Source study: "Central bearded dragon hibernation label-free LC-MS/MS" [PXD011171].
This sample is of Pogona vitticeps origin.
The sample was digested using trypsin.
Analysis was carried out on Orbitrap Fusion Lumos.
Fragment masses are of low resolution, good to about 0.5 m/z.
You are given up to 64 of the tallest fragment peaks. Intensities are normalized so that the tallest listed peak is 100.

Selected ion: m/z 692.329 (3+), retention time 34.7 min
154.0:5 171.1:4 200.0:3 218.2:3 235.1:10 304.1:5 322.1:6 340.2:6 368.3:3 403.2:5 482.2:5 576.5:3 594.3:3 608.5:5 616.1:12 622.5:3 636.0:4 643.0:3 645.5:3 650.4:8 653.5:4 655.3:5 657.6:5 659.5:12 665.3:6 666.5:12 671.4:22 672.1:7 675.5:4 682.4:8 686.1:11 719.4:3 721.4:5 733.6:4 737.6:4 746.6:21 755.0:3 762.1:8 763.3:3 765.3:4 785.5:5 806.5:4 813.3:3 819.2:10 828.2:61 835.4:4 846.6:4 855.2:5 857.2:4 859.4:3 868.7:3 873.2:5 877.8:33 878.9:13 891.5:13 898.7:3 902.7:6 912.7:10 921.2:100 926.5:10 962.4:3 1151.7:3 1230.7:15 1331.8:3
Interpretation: SM[Oxidation]SVYC[Carbamidomethyl]TPNKPSRTAMTK (confidence 99%)
Modified residues: oxidation on M2 and carbamidomethylation on C6
Formula: C85H143N25O29S3
Intensity explained: 54%
Backbone bonds with an ion: 8 of 17
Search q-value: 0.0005
Neutral mass: 2073.965 Da
Residues whose order the peaks leave open: S1-M2, P8-K10, P11-T14, A15-K18
Assignments:
154.0 5 ?
171.1 4 ?
200.0 3 ?
218.2 3 ?
235.1 10 b2
304.1 5 b3-H2O
322.1 6 b3
340.2 6 ?
368.3 3 ?
403.2 5 b4-H2O
482.2 5 ?
576.5 3 ?
594.3 3 ?
608.5 5 ?
616.1 12 y11^2+
622.5 3 ?
636.0 4 ?
643.0 3 ?
645.5 3 ?
650.4 8 ?
653.5 4 ?
655.3 5 ?
657.6 5 ?
659.5 12 ?
665.3 6 ?
666.5 12 y12^2+
671.4 22 ?
672.1 7 ?
675.5 4 ?
682.4 8 ?
686.1 11 ?
719.4 3 ?
721.4 5 ?
733.6 4 ?
737.6 4 ?
746.6 21 y13^2+
755.0 3 ?
762.1 8 ?
763.3 3 ?
765.3 4 ?
785.5 5 ?
806.5 4 ?
813.3 3 b14^2+
819.2 10 y14-H2O^2+
828.2 61 y14^2+
835.4 4 ?
846.6 4 ?
855.2 5 ?
857.2 4 ?
859.4 3 ?
868.7 3 ?
873.2 5 ?
877.8 33 y15^2+
878.9 13 ?
891.5 13 y8
898.7 3 ?
902.7 6 ?
912.7 10 ?
921.2 100 y16^2+
926.5 10 ?
962.4 3 ?
1151.7 3 ?
1230.7 15 y11
1331.8 3 y12